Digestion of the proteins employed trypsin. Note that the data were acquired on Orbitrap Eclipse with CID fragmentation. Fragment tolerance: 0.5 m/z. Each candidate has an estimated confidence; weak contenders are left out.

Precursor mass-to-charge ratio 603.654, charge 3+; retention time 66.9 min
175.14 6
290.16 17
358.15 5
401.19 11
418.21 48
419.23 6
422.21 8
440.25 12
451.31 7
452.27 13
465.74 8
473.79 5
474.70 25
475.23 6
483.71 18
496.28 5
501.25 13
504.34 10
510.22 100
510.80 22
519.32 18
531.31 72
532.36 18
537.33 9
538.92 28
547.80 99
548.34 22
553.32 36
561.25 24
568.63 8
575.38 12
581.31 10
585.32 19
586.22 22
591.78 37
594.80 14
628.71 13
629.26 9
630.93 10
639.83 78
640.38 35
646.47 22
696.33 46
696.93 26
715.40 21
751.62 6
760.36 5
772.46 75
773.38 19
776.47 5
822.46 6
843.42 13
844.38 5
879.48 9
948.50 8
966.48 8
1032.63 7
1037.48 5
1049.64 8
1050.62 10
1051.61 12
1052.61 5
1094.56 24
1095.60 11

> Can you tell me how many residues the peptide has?
The peptide has 15 residues.

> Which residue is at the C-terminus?
Arginine, R.

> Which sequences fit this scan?
[+304.2071]-FTPDGGSAGIALQDR (near certain)

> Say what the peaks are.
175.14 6 y(1)
290.16 17 y(2)
358.15 5 y(6)^2+
401.19 11 y(3)-NH3
418.21 48 y(3)
419.23 6 y(3) 13C
422.21 8 y(8)^2+
440.25 12 b(6)^2+
451.31 7 none
452.27 13 b(1)
465.74 8 y(9)^2+
473.79 5 none
474.70 25 none
475.23 6 none
483.71 18 b(7)^2+
496.28 5 none
501.25 13 none
504.34 10 none
510.22 100 b(8)-H2O^2+
510.80 22 none
519.32 18 b(8)^2+
531.31 72 y(4)
532.36 18 y(4) 13C
537.33 9 none
538.92 28 b(9)-H2O^2+
547.80 99 b(9)^2+
548.34 22 none
553.32 36 b(2)
561.25 24 none
568.63 8 none
575.38 12 none
581.31 10 none
585.32 19 y(5)-NH3
586.22 22 none
591.78 37 none
594.80 14 none
628.71 13 y(13)^2+
629.26 9 none
630.93 10 b(11)-H2O^2+
639.83 78 b(11)^2+
640.38 35 none
646.47 22 none
696.33 46 b(12)^2+
696.93 26 none
715.40 21 y(6)
751.62 6 b(13)-H2O^2+
760.36 5 b(13)^2+
772.46 75 y(7)
773.38 19 y(7) 13C
776.47 5 none
822.46 6 b(5)
843.42 13 y(8)
844.38 5 y(8) 13C
879.48 9 b(6)
948.50 8 b(7)-H2O
966.48 8 b(7)
1032.63 7 none
1037.48 5 b(8)
1049.64 8 none
1050.62 10 none
1051.61 12 none
1052.61 5 none
1094.56 24 b(9)
1095.60 11 b(9) 13C

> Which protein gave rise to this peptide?
Putative lyase (KY5_8116, A0A291QNL3), residues 40 to 54.